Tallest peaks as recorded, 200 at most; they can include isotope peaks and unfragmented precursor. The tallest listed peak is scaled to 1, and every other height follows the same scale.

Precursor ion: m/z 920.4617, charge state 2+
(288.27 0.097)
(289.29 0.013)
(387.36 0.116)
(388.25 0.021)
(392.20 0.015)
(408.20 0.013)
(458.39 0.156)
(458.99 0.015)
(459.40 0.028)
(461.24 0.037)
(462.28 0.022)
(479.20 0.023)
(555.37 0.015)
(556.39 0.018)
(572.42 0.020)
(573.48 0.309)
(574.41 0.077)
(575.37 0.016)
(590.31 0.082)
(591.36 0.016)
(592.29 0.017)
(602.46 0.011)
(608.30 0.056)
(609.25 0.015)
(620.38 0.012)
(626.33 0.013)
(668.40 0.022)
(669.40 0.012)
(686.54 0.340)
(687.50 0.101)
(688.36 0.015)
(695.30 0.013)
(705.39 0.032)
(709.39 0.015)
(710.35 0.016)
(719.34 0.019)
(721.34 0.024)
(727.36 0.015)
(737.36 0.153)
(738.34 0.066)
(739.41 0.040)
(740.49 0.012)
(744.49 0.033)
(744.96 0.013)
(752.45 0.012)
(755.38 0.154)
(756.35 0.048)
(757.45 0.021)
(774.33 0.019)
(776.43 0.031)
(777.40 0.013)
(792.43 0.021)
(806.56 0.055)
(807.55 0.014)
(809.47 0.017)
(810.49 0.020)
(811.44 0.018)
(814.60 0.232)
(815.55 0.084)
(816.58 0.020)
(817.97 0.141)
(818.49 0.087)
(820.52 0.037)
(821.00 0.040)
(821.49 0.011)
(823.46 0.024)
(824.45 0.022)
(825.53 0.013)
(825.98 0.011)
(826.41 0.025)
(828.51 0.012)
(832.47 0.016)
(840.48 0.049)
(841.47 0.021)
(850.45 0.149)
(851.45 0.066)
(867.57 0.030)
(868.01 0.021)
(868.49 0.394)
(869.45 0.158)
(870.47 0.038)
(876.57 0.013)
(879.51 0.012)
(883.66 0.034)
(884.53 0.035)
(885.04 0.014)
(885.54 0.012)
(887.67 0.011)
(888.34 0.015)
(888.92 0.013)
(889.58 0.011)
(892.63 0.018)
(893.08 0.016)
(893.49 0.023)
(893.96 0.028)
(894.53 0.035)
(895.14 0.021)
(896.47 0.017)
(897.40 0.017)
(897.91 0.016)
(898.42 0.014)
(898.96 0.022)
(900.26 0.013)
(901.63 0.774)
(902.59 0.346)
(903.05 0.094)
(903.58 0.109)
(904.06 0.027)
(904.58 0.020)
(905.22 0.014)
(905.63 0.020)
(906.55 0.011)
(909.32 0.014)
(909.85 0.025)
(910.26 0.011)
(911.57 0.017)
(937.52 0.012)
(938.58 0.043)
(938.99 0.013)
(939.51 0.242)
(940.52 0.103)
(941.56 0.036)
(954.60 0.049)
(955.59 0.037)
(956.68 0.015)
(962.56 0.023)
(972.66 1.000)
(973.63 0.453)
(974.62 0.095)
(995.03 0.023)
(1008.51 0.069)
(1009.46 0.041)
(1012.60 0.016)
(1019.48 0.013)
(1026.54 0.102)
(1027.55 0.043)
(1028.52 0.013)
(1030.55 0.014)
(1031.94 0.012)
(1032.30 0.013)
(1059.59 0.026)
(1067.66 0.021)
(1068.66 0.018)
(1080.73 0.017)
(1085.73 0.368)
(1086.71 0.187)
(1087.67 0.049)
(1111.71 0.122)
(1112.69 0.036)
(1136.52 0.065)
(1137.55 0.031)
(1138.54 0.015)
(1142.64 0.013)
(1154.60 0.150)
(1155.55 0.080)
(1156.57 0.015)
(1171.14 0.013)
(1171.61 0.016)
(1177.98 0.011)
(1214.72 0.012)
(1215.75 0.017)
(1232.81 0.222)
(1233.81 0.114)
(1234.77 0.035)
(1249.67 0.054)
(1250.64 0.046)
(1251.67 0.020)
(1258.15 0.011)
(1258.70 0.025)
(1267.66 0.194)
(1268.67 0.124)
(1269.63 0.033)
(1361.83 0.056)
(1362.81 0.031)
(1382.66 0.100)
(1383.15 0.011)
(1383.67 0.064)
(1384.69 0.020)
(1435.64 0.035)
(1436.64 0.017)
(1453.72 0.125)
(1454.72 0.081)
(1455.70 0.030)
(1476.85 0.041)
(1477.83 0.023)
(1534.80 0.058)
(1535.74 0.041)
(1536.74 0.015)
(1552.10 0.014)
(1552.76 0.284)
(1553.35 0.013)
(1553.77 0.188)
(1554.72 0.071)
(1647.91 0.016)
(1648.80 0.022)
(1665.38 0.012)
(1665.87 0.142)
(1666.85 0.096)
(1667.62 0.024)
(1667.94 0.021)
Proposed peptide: EAYDEFIASQIDAVIR, firm
Modified residues: none; Chemical formula: C82H126N20O28; Theoretical neutral mass: 1838.9050 Da; Error: +2.1 ppm; Bond coverage: 14 of 15; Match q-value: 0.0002; Order taken from the database: E1-A2
Labelled peaks: y2+ (288.27), y3+ (387.36), y3+ isotope (388.25), y4+ (458.39), b4-H2O+ (461.24), b4+ (479.20), y5+ (573.48), y5+ isotope (574.41), b5-H2O+ (590.31), b5-H2O+ isotope (591.36), b5+ (608.30), b5+ isotope (609.25), y6+ (686.54), y6+ isotope (687.50), b6-H2O+ (737.36), b6-H2O+ isotope (738.34), b6+ (755.38), b6+ isotope (756.35), y7+ (814.60), y7+ isotope (815.55), y14++ (820.52), a7+ (840.48), b7-H2O+ (850.45), b7+ (868.49), b7+ isotope (869.45), y8-H2O+ (883.66), y8-NH3+ (884.53), y8+ (901.63), y8+ isotope (902.59), b8+ (939.51), b8+ isotope (940.52), y9-H2O+ (954.60), y9+ (972.66), y9+ isotope (973.63), b9-H2O+ (1008.51), b9-H2O+ isotope (1009.46), b9+ (1026.54), b9+ isotope (1027.55), y10-H2O+ (1067.66), y10+ (1085.73), y10+ isotope (1086.71), b10-H2O+ (1136.52), b10+ (1154.60), b10+ isotope (1155.55), y11+ (1232.81), y11+ isotope (1233.81), b11-H2O+ (1249.67), b11+ (1267.66), b11+ isotope (1268.67), y12+ (1361.83), y12+ isotope (1362.81), b12+ (1382.66), b13-H2O+ (1435.64), b13-H2O+ isotope (1436.64), b13+ (1453.72), b13+ isotope (1454.72), y13+ (1476.85), y13+ isotope (1477.83), b14-H2O+ (1534.80), b14+ (1552.76), b15-NH3+ (1648.80), b15+ (1665.87), b15+ isotope (1666.85)

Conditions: The study covers Bifidobacterium longum subsp. infantis and Bifidobacterium longum subsp. infantis ATCC 15697 = JCM 1222 = DSM 20088. Mid-exponential cell pellets, PBS-washed, lysed in SDS and sonicated; S-Trap reduction, alkylation and trypsin digestion; ZipTip C18 cleanup; Easy-nLC 1000 nanoLC on Orbitrap Fusion, label-free, PEAKS search with 15N as a variable modification. Protein digestion was performed with trypsin. Which instrument? Orbitrap Fusion. Low-resolution MS/MS; allow 0.5 m/z on fragment masses.